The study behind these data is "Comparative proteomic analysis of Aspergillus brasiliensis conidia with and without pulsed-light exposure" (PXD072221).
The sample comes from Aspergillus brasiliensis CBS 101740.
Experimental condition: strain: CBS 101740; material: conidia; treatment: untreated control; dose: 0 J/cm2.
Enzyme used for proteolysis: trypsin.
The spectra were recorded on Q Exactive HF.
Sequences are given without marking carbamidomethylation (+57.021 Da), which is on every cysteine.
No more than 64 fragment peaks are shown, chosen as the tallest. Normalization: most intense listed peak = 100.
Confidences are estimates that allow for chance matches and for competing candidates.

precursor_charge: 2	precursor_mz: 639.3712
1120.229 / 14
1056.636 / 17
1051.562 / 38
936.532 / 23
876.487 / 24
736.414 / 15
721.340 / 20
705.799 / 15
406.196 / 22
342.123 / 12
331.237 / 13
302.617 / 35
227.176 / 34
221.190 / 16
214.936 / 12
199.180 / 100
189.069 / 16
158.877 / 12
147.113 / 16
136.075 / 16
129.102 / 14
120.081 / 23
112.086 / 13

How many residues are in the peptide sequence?
Number of residues: 11.

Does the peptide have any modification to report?
No, none.

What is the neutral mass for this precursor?
1276.728 Da = 2 × (m/z − 1.00728).

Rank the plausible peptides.
#1 LLDSLYELIAK (99%)

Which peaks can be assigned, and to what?
199.180 -> a2, 1051.562 -> y9, 227.176 -> b2, 936.532 -> y8, 406.196 -> int LYE, 147.113 -> y1, 136.075 -> imm(Y), 736.414 -> y6, 129.102 -> y1-H2O, 331.237 -> y3

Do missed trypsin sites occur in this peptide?
Zero.

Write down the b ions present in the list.
b2.

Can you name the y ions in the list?
y1, y3, y6, y8 and y9.